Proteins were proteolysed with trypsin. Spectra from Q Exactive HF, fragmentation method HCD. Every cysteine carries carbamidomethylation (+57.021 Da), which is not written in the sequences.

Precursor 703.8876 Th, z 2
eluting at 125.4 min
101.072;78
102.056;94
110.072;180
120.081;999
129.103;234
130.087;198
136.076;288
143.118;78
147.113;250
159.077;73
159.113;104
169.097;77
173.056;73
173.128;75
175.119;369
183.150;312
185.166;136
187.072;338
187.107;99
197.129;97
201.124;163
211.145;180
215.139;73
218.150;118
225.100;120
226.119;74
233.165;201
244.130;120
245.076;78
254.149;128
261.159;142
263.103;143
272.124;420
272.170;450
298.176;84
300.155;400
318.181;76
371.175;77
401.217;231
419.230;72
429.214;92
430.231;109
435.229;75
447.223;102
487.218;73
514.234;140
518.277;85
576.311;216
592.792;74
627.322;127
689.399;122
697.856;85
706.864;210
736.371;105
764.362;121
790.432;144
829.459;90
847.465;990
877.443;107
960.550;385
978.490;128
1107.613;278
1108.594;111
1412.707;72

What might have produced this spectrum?
EGIFLGTISSVQR (confident, 99%)

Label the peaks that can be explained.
{"y1": 175.119, "y5": 576.311, "y6": 689.399, "y7": 790.432, "y8": 847.465, "y9": 960.550, "y10": 1107.613, "b2": 187.072, "b3": 300.155, "b4": 447.223, "y8-H2O": 829.459, "b4-H2O": 429.214, "a1": 102.056, "a2": 159.077, "a4": 419.230, "internal SV-CO": 159.113, "internal SV-H2O": 169.097, "internal IS-CO": 173.128, "internal SV": 187.107, "internal TI-H2O": 197.129, "internal IS": 201.124, "internal TI": 215.139, "internal IF-CO": 233.165, "internal IF": 261.159, "internal GIF": 318.181, "imm Q": 101.072, "imm F": 120.081}

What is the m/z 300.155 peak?
That's b3 at m/z 300.155, in other words the first 3 residues (EGI), charge 1+.

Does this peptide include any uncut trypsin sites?
No, none.